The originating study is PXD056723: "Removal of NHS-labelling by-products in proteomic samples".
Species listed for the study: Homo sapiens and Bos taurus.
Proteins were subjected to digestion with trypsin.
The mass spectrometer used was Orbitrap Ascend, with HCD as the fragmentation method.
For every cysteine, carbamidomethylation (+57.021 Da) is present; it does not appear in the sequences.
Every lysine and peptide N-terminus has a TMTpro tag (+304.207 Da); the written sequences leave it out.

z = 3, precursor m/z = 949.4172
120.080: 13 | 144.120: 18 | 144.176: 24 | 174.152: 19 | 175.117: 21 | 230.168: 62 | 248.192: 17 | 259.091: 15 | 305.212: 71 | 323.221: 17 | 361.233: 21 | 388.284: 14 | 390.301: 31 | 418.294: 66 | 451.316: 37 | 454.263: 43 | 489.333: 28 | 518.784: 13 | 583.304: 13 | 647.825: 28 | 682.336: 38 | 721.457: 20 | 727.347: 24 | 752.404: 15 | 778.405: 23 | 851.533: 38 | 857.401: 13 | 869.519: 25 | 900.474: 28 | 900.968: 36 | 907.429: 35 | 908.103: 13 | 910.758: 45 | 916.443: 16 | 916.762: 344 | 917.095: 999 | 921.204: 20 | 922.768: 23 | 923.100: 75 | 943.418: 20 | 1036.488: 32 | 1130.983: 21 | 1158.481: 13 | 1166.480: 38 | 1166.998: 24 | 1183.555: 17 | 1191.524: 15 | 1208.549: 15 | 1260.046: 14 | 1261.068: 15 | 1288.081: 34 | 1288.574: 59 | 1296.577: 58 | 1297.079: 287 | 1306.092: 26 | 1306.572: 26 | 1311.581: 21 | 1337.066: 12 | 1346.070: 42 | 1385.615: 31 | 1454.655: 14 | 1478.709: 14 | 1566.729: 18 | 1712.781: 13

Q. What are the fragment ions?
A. 120.080 imm. F, 305.212 intact tag, 361.233 y4++, 390.301 a1, 418.294 b1, 451.316 y1, 454.263 y6++, 489.333 b2, 518.784 y7++, 583.304 y8++, 647.825 y9++, 682.336 y10-H3PO4++, 721.457 y4, 778.405 b4, 916.762 prec-H3PO4+++, 917.095 prec-H3PO4+++ 13C, 943.418 prec-H2O+++, 1036.488 b6, 1183.555 b7, 1385.615 b9, 1478.709 y11-H3PO4, 1712.781 y13-H3PO4

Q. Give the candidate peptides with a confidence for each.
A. IACEEEFSDS(+79.97)EEEGEGGRK
Confidence: confident

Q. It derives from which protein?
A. Histone deacetylase 1 (HDAC1, Q13547, Homo sapiens), residues 414 to 432.

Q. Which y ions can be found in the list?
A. y1, y4, y6, y7, y8 and y9.